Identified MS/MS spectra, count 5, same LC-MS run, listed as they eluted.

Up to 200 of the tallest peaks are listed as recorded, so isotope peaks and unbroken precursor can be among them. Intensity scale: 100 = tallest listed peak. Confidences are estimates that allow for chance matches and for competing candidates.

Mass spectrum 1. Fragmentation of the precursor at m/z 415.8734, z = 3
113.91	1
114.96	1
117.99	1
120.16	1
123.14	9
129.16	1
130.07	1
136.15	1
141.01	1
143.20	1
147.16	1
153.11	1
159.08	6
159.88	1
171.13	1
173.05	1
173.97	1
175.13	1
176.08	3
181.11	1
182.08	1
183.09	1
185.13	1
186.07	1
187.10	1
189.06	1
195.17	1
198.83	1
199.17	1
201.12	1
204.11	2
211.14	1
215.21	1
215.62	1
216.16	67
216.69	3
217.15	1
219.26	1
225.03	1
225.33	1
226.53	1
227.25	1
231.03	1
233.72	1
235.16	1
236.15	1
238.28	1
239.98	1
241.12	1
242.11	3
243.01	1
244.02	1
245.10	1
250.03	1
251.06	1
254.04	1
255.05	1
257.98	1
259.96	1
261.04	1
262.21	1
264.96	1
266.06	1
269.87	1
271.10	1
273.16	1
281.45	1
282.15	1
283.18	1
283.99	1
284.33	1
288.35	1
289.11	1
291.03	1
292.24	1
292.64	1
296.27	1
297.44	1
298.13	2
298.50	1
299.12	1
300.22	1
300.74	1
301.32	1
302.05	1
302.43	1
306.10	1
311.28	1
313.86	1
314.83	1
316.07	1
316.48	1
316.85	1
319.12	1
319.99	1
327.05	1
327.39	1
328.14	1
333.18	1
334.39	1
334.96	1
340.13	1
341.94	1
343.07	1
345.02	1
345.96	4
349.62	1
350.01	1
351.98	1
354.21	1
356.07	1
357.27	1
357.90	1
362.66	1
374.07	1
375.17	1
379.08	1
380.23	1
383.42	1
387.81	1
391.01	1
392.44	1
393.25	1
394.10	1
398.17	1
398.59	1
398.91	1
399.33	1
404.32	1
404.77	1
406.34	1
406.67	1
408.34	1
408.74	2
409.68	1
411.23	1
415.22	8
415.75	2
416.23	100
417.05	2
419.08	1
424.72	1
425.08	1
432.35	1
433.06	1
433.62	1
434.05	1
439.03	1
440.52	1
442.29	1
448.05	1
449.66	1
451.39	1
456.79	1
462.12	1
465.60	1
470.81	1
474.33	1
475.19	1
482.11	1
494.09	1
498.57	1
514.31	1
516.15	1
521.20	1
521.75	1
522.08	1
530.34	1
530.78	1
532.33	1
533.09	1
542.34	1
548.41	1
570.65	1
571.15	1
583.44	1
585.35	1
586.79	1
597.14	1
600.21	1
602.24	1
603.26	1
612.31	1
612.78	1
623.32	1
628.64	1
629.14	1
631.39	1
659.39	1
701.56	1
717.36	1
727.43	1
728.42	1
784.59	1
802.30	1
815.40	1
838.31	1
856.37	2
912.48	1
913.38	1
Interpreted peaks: 204.11: y2 | 216.69: y4^2 | 408.74: y8^2 | 129.16: y1-18 | 298.13: b3-18 | 159.08: a2 | 216.16: y6^3 or b4^2
Proposed sequence: DAEDAVRGLDGK, probability 90%
Modifications: none
Chemical formula: C50H84N16O21
Protein match: Serine/arginine-rich splicing factor 7 (SRSF7, Q16629)

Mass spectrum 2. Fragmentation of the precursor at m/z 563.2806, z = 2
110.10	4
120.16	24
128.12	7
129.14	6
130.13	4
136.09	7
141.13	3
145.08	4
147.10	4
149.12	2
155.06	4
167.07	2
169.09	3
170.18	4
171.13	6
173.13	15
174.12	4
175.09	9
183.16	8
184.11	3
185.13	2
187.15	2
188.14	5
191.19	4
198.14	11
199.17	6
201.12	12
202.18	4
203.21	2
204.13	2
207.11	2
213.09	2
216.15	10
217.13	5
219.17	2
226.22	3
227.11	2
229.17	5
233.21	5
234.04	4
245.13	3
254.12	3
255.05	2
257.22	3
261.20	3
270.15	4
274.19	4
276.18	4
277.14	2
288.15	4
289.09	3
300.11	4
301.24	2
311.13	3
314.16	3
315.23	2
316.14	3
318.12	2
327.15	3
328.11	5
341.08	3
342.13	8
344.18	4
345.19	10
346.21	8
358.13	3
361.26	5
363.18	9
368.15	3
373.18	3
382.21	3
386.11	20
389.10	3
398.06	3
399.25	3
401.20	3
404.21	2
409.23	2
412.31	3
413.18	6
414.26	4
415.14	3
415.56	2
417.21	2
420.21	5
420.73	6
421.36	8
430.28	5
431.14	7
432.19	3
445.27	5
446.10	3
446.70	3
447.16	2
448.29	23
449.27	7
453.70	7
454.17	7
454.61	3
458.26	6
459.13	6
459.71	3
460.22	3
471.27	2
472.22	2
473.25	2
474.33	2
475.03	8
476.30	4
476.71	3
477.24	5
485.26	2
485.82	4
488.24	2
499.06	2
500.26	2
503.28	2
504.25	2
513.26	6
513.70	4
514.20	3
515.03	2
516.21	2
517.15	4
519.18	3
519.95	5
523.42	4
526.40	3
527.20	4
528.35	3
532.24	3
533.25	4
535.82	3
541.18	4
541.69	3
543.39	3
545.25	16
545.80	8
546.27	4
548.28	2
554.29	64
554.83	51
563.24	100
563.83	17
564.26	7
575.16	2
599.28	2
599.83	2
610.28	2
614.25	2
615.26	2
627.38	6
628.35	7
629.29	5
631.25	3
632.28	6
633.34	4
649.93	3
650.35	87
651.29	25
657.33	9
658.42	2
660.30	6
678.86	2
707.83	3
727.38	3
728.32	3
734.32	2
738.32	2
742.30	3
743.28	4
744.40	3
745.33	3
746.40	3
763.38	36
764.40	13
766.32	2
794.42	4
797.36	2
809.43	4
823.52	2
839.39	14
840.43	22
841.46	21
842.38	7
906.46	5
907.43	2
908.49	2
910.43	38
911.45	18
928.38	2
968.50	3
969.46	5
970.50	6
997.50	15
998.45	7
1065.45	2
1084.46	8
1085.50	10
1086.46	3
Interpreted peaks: 175.09: y1 | 274.19: y2 | 361.26: y3 | 650.35: y6 | 763.38: y7 | 910.43: y8 | 997.50: y9 | 216.15: b2 | 363.18: b3 | 476.30: b4 | 632.28: y6-18 | 745.33: y7-18 | 198.14: b2-18 | 345.19: b3-18 | 458.26: b4-18 | 660.30: b6-18 | 448.29: y4 or a4 | 545.25: b5-18 or y5-18 | 554.29: prec-18^2 | 120.16: immonium F | 651.29: y6 isotope | 764.40: y7 isotope | 911.45: y8 isotope | 998.45: y9 isotope
Proposed sequence: QSFLSDSSVR, probability 99%
Modifications: none
Chemical formula: C47H76N14O18
Protein match: NACHT, LRR and PYD domains-containing protein 7 (NLRP7, Q8WX94)

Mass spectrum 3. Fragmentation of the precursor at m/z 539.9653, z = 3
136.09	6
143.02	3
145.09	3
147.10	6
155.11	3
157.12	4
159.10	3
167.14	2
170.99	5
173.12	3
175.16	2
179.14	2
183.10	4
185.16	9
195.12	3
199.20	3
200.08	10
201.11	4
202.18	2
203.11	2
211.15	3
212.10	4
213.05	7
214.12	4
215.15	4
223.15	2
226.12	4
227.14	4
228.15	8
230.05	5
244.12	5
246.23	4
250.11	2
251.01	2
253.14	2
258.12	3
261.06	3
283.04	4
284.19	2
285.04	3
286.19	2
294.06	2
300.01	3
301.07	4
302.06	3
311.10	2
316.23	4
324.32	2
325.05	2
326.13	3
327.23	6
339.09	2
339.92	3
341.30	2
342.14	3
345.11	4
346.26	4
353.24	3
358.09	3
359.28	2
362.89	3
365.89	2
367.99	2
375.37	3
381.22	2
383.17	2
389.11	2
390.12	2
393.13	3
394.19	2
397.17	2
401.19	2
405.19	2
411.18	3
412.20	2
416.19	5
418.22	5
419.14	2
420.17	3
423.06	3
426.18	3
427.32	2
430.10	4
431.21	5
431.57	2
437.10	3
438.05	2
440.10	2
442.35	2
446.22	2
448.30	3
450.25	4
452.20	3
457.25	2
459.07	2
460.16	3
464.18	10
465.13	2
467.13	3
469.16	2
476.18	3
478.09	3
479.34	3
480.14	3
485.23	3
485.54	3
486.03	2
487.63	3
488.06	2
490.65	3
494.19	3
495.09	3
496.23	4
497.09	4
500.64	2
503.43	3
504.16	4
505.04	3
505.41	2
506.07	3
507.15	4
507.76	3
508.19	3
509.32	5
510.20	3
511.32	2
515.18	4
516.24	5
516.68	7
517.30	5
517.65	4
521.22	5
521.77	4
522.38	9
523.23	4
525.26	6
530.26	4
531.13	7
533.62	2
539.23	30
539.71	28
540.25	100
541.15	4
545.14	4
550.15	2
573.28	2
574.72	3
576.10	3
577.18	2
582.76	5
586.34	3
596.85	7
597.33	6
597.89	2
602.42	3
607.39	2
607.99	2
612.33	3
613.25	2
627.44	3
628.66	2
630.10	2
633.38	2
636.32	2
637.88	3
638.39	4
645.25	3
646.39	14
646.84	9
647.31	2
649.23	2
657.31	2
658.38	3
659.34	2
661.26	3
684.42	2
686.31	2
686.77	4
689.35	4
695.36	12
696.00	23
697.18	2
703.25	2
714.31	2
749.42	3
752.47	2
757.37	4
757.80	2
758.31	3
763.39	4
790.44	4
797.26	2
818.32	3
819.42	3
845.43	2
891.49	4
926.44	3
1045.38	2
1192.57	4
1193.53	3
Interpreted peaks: 147.10: y1 | 246.23: y2 | 602.42: y5 | 689.35: y6 | 790.44: y7 | 891.49: y8 | 1192.57: y11 | 646.39: y12^2 | 696.00: y13^2 | 228.15: b2 | 327.23: b3 | 200.08: a2 | 1193.53: y11 isotope
Proposed sequence: NLVVGDETTSSLRVK, probability 99%
Modifications: none
Chemical formula: C68H120N20O25
Protein match: Collagen alpha-1(XIV) chain (COL14A1, Q05707)

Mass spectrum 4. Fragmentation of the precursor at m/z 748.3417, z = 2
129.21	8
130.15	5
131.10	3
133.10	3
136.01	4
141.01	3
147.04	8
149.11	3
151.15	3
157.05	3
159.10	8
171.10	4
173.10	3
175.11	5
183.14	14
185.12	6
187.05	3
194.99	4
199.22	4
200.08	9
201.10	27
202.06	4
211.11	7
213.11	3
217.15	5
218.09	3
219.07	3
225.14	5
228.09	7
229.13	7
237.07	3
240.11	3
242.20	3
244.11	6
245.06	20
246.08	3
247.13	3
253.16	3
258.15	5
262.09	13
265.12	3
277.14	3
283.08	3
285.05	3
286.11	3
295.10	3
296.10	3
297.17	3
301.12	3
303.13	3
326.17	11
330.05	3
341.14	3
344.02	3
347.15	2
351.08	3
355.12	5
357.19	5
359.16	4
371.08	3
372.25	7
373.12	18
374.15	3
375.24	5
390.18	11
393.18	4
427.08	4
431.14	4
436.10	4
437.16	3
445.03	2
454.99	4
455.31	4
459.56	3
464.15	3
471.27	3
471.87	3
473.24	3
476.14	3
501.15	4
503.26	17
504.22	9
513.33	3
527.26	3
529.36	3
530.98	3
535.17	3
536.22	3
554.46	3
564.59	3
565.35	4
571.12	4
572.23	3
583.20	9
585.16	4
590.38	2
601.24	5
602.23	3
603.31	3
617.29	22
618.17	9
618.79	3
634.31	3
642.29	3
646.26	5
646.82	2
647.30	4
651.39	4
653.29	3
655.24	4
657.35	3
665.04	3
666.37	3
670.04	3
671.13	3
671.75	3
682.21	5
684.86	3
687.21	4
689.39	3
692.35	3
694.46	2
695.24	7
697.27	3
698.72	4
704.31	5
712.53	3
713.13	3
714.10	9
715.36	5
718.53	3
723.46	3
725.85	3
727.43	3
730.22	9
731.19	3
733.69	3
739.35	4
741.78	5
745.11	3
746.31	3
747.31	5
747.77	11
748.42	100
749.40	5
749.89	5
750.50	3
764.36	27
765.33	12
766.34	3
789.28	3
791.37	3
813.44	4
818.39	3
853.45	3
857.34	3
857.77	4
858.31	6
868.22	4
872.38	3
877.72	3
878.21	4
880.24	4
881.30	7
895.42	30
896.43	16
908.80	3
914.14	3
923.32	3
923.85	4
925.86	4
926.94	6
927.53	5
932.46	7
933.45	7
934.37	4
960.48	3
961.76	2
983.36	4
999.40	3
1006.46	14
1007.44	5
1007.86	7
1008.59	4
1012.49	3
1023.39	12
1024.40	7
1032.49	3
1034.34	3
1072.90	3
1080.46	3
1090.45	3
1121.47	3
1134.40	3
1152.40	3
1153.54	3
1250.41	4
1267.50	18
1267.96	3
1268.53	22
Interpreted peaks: 147.04: y1 | 262.09: y2 | 390.18: y3 | 503.26: y4 | 617.29: y5 | 764.36: y6 | 895.42: y7 | 1023.39: y8 | 1267.50: y10 | 229.13: b2 | 344.02: b3 | 473.24: b4 | 601.24: b5 | 245.06: y2-17 | 373.12: y3-17 | 211.11: b2-18 | 326.17: b3-18 | 583.20: b5-18 | 201.10: a2 | 739.35: prec-18^2 | 374.15: y3-17 isotope | 618.17: y5 isotope | 765.33: y6 isotope | 896.43: y7 isotope | 1024.40: y8 isotope
Proposed sequence: EVDEQMFNIQDK, probability 99%
Modifications: none
Chemical formula: C63H98N16O24S

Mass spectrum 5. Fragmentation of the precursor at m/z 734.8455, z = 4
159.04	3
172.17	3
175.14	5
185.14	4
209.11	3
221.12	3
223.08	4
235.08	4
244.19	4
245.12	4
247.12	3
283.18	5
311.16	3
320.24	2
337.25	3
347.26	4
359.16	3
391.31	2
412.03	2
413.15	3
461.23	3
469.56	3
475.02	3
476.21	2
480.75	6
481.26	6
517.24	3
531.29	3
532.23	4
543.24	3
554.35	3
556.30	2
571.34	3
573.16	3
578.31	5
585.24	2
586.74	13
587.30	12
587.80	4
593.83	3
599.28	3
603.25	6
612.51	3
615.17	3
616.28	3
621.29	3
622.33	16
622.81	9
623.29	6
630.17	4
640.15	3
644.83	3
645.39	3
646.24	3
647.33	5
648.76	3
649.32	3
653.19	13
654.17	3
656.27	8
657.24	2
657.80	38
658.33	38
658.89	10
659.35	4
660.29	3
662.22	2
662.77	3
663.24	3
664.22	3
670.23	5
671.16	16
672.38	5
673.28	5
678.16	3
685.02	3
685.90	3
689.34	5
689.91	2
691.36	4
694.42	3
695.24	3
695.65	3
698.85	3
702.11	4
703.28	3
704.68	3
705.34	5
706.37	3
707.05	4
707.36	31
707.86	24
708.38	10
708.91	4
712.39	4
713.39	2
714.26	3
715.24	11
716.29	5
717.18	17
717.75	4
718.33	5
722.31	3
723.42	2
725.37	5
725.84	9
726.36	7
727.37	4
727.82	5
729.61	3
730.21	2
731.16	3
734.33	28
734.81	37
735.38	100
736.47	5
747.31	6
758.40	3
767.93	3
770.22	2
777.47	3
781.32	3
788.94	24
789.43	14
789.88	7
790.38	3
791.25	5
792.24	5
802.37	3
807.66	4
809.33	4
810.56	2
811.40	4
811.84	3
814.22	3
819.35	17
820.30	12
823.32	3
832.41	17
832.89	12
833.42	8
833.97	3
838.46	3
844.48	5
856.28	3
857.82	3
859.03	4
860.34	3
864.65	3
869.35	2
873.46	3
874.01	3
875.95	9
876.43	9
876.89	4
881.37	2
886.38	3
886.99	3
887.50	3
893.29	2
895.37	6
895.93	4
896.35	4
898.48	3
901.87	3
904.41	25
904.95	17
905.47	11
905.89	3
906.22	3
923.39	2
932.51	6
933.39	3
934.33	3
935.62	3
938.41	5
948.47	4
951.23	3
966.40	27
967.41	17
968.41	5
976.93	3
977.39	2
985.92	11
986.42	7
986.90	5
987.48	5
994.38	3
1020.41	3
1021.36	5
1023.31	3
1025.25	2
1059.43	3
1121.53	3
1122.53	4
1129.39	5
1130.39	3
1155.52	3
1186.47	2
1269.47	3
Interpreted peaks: 175.14: y1 | 630.17: y6 | 873.46: y8 | 622.33: y12^2 | 658.33: y13^2 | 707.36: y14^2 | 788.94: y15^2 | 832.41: y16^2 | 875.95: y17^2 | 904.41: y18^2 | 985.92: y19^2 | 209.11: b2 | 337.25: b3 | 599.28: b5 | 656.27: b6 | 819.35: b7 | 966.40: b8 | 1129.39: b9 | 1186.47: b10 | 244.19: y2-18 | 657.24: b6 isotope | 967.41: b8 isotope | 1130.39: b9 isotope
Proposed sequence: AHQDFGYFYGSSYVAAPDSSRTPGLSR, probability 99%
Modifications: none
Chemical formula: C131H186N36O42
Protein match: Beta-ureidopropionase (UPB1, Q9UBR1)

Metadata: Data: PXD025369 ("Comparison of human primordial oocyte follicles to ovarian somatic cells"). The sample was taken from Homo sapiens. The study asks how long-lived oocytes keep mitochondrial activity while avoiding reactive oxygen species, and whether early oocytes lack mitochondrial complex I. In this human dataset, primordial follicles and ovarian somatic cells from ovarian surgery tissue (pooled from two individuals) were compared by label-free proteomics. Sample details: clinical group: ovarian surgery patients. The digest was prepared with trypsin. Fragmentation: HCD; instrument: Orbitrap Eclipse. MS2 resolution: low (0.5 m/z tolerance).